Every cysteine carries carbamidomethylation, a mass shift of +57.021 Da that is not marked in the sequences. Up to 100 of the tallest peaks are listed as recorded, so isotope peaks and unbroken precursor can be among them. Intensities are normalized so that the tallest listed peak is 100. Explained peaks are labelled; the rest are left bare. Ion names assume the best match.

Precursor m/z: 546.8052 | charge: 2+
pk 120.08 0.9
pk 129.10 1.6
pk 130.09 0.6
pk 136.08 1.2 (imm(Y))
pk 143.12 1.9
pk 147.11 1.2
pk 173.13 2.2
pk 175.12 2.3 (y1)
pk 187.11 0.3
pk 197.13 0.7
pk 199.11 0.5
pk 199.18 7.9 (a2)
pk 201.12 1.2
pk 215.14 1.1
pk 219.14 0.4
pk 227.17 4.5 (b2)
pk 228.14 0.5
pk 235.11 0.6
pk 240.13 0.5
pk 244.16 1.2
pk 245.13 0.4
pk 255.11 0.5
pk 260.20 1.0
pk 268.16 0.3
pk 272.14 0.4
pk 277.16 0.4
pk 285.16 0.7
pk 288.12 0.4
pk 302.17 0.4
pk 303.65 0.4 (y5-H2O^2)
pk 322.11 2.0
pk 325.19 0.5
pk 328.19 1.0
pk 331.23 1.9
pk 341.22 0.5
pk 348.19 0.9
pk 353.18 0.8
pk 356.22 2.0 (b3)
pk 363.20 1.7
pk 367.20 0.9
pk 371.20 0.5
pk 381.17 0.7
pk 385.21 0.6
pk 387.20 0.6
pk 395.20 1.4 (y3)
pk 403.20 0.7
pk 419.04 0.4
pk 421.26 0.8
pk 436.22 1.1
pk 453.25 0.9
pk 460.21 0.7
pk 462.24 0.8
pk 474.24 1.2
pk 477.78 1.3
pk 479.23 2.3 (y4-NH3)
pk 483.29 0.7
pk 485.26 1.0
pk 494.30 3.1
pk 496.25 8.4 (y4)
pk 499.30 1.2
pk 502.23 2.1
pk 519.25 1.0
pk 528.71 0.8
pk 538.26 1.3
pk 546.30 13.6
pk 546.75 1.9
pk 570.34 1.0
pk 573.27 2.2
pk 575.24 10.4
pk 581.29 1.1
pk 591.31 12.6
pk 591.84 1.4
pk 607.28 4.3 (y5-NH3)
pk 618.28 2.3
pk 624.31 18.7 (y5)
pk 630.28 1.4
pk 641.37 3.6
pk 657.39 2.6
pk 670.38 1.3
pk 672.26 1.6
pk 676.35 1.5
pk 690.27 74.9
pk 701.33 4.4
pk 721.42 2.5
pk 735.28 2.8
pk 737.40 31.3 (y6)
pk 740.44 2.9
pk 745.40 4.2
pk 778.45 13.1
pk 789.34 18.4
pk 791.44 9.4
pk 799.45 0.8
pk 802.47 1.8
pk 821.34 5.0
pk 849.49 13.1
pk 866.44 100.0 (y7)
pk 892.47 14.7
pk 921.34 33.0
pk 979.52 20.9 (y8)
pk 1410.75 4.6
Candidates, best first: {"LLEIQTGYR": 0.99}
Share of listed intensity explained: 39%; Bonds covered: 7 of 8; Protein: TPM domain-containing protein (CHLRE_03g182150v5, A8JH60); Measured neutral mass: 1091.596 Da; Stretches of unproven order: G7-Y8
Likely co-fragmented peptide: DRSTDDVAGNLYAIK (3+), giving y1 147.11, y2 260.20, b2 272.14, y3 331.23, b4 460.21, y4 494.30, b6 690.27, y6 721.42, y7 778.45, b7 789.34

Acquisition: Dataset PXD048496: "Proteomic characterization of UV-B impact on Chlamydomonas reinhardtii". Origin (species): Chlamydomonas reinhardtii. The sample: material: cells, membrane-enriched pellet; treatment: UV-B; time: 16 h; medium: High Salt Medium. Digestion of the proteins employed trypsin. Mass spectrometer used: Q Exactive HF.